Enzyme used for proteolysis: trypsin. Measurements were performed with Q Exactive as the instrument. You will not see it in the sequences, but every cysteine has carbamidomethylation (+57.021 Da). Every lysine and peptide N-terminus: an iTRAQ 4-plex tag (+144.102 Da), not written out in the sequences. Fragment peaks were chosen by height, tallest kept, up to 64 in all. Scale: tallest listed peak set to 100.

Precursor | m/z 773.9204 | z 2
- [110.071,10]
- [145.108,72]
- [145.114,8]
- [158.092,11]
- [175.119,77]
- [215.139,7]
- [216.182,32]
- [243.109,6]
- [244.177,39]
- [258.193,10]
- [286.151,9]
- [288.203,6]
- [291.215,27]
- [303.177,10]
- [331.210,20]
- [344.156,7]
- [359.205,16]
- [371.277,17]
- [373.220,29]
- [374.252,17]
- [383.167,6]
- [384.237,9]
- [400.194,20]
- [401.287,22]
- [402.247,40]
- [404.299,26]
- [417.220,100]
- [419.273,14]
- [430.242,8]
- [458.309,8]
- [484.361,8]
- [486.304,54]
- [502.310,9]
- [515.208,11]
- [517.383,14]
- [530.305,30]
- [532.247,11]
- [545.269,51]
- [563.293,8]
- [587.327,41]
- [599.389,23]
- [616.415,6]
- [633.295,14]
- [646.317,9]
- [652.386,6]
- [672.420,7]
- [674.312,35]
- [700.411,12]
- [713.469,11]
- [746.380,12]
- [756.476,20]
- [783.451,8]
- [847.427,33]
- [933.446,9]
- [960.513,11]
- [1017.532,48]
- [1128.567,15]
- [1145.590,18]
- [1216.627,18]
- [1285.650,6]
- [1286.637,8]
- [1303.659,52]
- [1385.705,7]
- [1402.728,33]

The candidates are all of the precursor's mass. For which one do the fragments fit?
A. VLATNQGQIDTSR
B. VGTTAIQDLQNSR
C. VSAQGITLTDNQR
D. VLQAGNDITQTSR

Choice C (VSAQGITLTDNQR). Number of matched b and y ions: 3 for A, 5 for B, 18 for C and 3 for D.

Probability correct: 99%
Peak assignments:
whole tag	145.11
y1-17	158.09
y1	175.12
int IT	215.14
a1	216.18
int NQ	243.11
b1	244.18
y2-17	286.15
y2	303.18
b2	331.21
int SAQG	344.16
a3	374.25
b3-18	384.24
y3-17	400.19
b3	402.25
y3	417.22
a4	502.31
b4	530.31
y4	532.25
b5	587.33
y5	633.30
a6	672.42
b6	700.41
y6	746.38
b7-18	783.45
y7	847.43
y8	960.51
y9	1017.53
y10-17	1128.57
y10	1145.59
y11	1216.63
y12-18	1285.65
y12-17	1286.64
y12	1303.66